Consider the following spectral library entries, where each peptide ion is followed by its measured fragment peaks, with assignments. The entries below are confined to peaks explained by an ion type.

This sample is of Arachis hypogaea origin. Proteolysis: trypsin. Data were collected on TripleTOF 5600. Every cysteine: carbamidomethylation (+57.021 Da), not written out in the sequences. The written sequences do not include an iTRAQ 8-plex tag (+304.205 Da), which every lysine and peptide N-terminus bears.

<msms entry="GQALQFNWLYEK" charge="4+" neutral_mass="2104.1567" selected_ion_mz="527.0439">
<Mz>1063.575 802.470 743.421 674.402 580.366 561.333 533.342 490.286 451.318 362.238 159.091 136.075</Mz>
<ab>150 272 395 231 304 787 214 979 838 396 999 737</ab>
<annotation>"b(7)" "b(5)" "y(3)" "b(4)" "y(2)" "b(3)" "a(3)" "b(2)" "y(1)" "b(1)" "imm W" "imm Y"</annotation>
</msms>
Estimated probability: 99%

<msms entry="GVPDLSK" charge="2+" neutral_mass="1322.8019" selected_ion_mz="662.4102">
<Mz>1323.808 863.525 786.456 673.392 651.444 538.351 461.296 451.319 433.301 362.232 305.212</Mz>
<ab>999 137 19 46 44 31 226 83 137 188 34</ab>
<annotation>"parent" "y(5)" "b(5)" "b(4)" "y(3)" "y(2)" "b(2)" "y(1)" "a(2)" "b(1)" "whole tag"</annotation>
</msms>
Estimated probability: 99%